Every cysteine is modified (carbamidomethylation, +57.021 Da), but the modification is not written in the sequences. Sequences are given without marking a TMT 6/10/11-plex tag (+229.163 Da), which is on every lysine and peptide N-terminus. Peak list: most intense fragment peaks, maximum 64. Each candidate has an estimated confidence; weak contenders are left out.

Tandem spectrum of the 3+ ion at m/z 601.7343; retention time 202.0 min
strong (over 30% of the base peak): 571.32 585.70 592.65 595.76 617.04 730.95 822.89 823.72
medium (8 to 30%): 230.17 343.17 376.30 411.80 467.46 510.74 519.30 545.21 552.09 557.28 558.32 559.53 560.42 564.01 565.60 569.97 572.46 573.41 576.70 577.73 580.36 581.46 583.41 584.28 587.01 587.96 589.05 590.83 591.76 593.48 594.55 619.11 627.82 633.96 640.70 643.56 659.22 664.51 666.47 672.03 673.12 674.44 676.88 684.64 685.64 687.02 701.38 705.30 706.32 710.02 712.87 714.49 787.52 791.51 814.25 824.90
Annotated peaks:
376.30 → y1
617.04 → y7²⁺
674.44 → y8²⁺
730.95 → y9²⁺
343.17 → b1
571.32 → b3
714.49 → b9²⁺
595.76 → precursor-H2O³⁺
572.46 → b3 iso1
Matches: {"LLDIVSSLKK": "99%"}
Modified residues: only the fixed ones
Monoisotopic mass: 1802.1850 Da
Matched intensity: 21%
Bond coverage: 4 of 9
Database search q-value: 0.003
Protein match: Acyl-CoA 6-desaturase (Fads2, Q9Z122)
Protein's organism: Rattus norvegicus
Measured neutral mass: 1802.181 Da
Cleavage: one end was not made by the enzyme

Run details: The analysed material came from Rattus norvegicus. Experimental condition: strain: Han Wistar (RjHan:WI); time: 12 weeks on diet; diet: CDAA and CSAA animals mixed in one TMT plex. Protein cleavage by trypsin. These are CID spectra acquired on Orbitrap Fusion Lumos. Fragment m/z values are accurate only to about 0.5.